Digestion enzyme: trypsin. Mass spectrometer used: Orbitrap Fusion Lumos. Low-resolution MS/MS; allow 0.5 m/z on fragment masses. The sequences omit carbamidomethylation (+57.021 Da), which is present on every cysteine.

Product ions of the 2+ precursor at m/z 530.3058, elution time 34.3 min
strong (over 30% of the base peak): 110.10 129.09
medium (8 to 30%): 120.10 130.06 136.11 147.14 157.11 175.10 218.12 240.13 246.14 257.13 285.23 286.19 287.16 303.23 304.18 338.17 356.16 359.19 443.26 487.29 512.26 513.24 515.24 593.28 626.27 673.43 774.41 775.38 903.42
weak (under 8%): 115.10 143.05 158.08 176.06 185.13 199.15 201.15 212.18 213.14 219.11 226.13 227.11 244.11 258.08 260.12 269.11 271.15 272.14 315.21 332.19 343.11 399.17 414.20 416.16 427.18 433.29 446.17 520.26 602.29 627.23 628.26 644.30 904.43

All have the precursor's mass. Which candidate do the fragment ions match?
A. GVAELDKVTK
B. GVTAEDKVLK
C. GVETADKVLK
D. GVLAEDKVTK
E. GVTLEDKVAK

The peptide is GVETADKVLK (C). b and y ions with a match: 3 for A, 8 for B, 10 for C, 3 for D and 5 for E.

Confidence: near certain, 99%
Labelled peaks: 147.14 y_1, 260.12 y_2, 359.19 y_3, 487.29 y_4, 602.29 y_5, 673.43 y_6, 774.41 y_7, 903.42 y_8, 157.11 b_2, 269.11 b_3-NH3, 129.09 a_2, 904.43 y_8 isotope